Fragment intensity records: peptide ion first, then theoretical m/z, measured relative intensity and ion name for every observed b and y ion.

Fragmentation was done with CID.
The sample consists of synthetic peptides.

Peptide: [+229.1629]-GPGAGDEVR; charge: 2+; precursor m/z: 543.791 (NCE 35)
```text
175.119,14.0 (y1)
259.632,4.0 (y4^2+)
274.187,74.0 (y2)
287.192,9.0 (b1)
288.143,3.0 (y5^2+)
352.172,2.0 (y7^2+)
384.244,2.0 (b2)
400.698,1.0 (y8^2+)
403.230,50.0 (y3)
441.266,5.0 (b3)
512.303,44.0 (b4)
518.257,4.0 (y4)
569.324,6.0 (b5)
575.278,3.0 (y5)
646.315,2.0 (y6)
684.351,94.0 (b6)
703.337,2.0 (y7)
800.390,14.0 (y8)
813.394,100.0 (b7)
912.462,18.0 (b8)
```

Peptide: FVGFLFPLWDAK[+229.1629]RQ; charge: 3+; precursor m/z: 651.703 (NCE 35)
```text
247.144,4.0 (b2)
304.166,2.0 (b3)
423.753,5.0 (y5^2+)
451.234,3.0 (b4)
516.793,1.0 (y6^2+)
564.318,7.0 (b5)
573.335,2.0 (y7^2+)
621.861,25.0 (y8^2+)
695.396,35.0 (y9^2+)
711.386,4.0 (b6)
751.938,34.0 (y10^2+)
825.472,8.0 (y11^2+)
846.500,1.0 (y5)
853.983,100.0 (y12^2+)
903.517,5.0 (y13^2+)
```

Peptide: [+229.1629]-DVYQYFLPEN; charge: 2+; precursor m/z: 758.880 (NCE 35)
```text
359.156,46.0 (y3)
472.240,9.0 (y4)
607.329,1.0 (b3)
619.309,3.0 (y5)
735.387,4.0 (b4)
782.372,3.0 (y6)
898.451,4.0 (b5)
1045.519,13.0 (b6)
1158.603,100.0 (b7)
```

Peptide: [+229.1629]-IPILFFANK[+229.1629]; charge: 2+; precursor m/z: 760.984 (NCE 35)
```text
343.254,35.0 (b1)
376.276,8.0 (y1)
440.307,1.0 (b2)
490.319,7.0 (y2)
553.391,5.0 (b3)
561.356,8.0 (y3)
589.860,6.0 (y8^2+)
666.475,8.0 (b4)
708.424,13.0 (y4)
813.544,5.0 (b5)
855.493,15.0 (y5)
960.612,3.0 (b6)
968.577,8.0 (y6)
1031.649,2.0 (b7)
1081.661,2.0 (y7)
1145.692,2.0 (b8)
1178.714,100.0 (y8)
```

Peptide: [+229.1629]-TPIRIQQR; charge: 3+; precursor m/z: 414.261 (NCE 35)
```text
175.119,43.8 (y1)
272.664,9.4 (y4^2+)
303.178,21.9 (y2)
331.218,68.8 (b1)
349.232,56.2 (b4^2+)
350.714,12.5 (y5^2+)
405.774,43.8 (b5^2+)
407.256,3.1 (y6^2+)
428.271,6.2 (b2)
431.236,40.6 (y3)
455.783,43.8 (y7^2+)
469.803,62.5 (b6^2+)
533.832,100.0 (b7^2+)
541.355,50.0 (b3)
544.320,87.5 (y4)
```

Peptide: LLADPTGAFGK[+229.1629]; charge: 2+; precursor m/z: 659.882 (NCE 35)
```text
227.175,12.0 (b2)
298.213,3.0 (b3)
376.276,50.0 (y1)
405.240,3.0 (y6^2+)
413.239,28.0 (b4)
433.297,67.0 (y2)
453.766,95.0 (y7^2+)
510.292,12.0 (b5)
511.279,31.0 (y8^2+)
546.798,35.0 (y9^2+)
580.366,73.0 (y3)
603.340,14.0 (y10^2+)
611.340,12.0 (b6)
668.361,7.0 (b7)
708.424,26.0 (y5)
739.398,50.0 (b8)
809.472,13.0 (y6)
886.467,39.0 (b9)
906.525,100.0 (y7)
943.488,19.0 (b10)
1021.552,20.0 (y8)
1092.589,16.0 (y9)
```

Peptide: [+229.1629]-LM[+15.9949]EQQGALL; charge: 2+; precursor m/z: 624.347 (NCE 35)
```text
245.186,27.8 (y2)
343.254,11.1 (b1)
501.303,27.8 (y5)
747.391,11.1 (b4)
875.449,11.1 (b5)
905.440,5.6 (y8)
1003.508,100.0 (b7)
```